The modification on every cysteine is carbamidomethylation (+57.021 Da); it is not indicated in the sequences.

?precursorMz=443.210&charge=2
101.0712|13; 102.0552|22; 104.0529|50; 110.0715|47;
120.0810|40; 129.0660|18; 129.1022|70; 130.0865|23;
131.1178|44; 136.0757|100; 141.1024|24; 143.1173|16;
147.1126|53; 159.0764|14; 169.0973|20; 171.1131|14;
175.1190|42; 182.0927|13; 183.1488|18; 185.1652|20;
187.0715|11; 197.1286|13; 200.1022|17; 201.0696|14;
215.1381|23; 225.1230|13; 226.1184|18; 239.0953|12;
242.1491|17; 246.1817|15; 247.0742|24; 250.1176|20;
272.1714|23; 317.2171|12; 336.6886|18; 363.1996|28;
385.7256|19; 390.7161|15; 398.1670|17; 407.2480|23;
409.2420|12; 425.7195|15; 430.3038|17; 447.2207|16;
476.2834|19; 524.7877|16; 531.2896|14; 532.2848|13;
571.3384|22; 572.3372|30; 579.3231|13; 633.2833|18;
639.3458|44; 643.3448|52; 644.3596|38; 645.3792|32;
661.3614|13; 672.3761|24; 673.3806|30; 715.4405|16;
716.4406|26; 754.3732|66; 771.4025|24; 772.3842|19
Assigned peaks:
- 175.1190: y1
- 363.1996: y3
- 476.2834: y4
- 639.3458: y5
- 754.3732: y6
- 247.0742: b2
- 104.0529: M immonium
- 136.0757: Y immonium
Interpretation: MDYISTR (confidence 90%); MDYLSTR (confidence 10%)
Mass alone cannot separate the I and L versions.
Elemental formula: C37H60N10O13S; Theoretical neutral mass: 884.4062 Da; Matched intensity: 23%; Bonds covered: 5 of 6; Measured neutral mass: 884.405 Da

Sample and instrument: Protease: trypsin. Instrument: Orbitrap Exploris 480, HCD.